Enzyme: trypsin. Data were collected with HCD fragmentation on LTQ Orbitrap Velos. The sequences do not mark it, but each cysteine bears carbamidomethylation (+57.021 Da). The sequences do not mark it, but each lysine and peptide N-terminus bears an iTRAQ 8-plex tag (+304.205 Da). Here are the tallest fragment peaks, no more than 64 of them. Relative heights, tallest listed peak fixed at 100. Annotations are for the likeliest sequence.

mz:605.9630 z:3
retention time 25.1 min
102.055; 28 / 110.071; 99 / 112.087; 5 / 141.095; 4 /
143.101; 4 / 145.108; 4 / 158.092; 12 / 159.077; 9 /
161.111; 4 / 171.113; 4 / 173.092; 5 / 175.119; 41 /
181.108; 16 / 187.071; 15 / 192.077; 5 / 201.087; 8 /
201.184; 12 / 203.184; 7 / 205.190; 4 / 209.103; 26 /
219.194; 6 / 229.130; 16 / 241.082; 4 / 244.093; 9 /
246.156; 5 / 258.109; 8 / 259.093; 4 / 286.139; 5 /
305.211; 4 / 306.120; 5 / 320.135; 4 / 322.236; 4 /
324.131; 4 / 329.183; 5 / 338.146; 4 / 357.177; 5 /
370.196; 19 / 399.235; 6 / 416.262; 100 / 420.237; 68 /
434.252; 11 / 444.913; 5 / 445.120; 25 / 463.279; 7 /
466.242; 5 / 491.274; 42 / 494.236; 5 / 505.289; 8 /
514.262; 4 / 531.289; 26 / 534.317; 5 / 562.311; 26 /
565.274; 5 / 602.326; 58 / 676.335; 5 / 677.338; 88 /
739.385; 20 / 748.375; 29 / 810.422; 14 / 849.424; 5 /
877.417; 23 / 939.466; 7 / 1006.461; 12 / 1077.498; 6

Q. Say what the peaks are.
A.
175.12: y1
246.16: y2
416.26: y4
531.29: y5
602.33: y6
739.39: y7
370.20: y7^2
810.42: y8
939.47: y9
420.24: b1
491.27: b2
562.31: b3
677.34: b4
748.38: b5
877.42: b6
1006.46: b7
1077.50: b8
158.09: y1-17
229.13: y2-17
399.24: y4-17
514.26: y5-17
463.28: a2
534.32: a3
849.42: a6
159.08: internal-AD-28
171.11: internal-GL
173.09: internal-AE-28
181.11: internal-AH-28
187.07: internal-AD
201.09: internal-AE
209.10: internal-AH
241.08: internal-EE-18
244.09: internal-ADG
258.11: internal-AAD
259.09: internal-EE
286.14: internal-DGL
320.14: internal-EAH-18
324.13: internal-HAD
338.15: internal-EAH
357.18: internal-ADGL
102.06: immonium E
110.07: immonium H
112.09: immonium R-17
305.21: cleaved tag

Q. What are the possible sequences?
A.
#1 DAADAEEAHADGLAR	99%

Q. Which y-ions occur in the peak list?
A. y1, y2, y4, y5, y6, y7, y8 and y9.

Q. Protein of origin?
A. RING-type E3 ubiquitin transferase (Pja1, A0A8I6AEG5, Rattus norvegicus), residues 283 to 297.

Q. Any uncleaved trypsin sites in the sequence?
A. The peptide contains none.

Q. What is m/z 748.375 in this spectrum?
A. m/z 748.375 represents b5, namely the first 5 residues (DAADA), charge 1+.